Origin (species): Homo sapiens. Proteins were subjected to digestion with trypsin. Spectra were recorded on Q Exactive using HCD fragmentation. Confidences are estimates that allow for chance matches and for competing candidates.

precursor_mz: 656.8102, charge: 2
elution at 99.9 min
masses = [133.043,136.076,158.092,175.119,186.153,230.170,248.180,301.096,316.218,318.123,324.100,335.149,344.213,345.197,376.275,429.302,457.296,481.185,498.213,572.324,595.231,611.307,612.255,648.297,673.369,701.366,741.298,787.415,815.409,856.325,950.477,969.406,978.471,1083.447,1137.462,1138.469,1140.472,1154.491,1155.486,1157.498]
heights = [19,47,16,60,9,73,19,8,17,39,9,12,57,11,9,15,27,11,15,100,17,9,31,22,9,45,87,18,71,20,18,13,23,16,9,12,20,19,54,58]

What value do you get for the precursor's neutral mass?
It is 1311.606 Da, since (m/z − 1.00728) × 2 gives that value.

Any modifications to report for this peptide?
Yes, it bears a TMT 6/10/11-plex tag on the N-terminus and carbamidomethylation on C7.

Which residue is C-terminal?
Arginine (R)

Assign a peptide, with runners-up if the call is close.
1. [TMT6plex]-NLDENYC[Carbamidomethyl]R	almost certain, 99%

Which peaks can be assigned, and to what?
133.043: imm. C(cam); 136.076: imm. Y; 158.092: y1-NH3; 175.119: y1; 230.170: tag ion; 316.218: a1; 318.123: y2-NH3; 324.100: YC[Carbamidomethyl] internal; 335.149: y2; 344.213: b1; 429.302: a2; 457.296: b2; 481.185: y3-NH3; 498.213: y3; 572.324: b3; 595.231: y4-NH3; 612.255: y4; 648.297: p-NH3^2+; 673.369: a4; 701.366: b4; 741.298: y5; 787.415: a5; 815.409: b5; 856.325: y6; 950.477: a6; 969.406: y7; 978.471: b6

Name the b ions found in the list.
b1, b2, b3, b4, b5 and b6.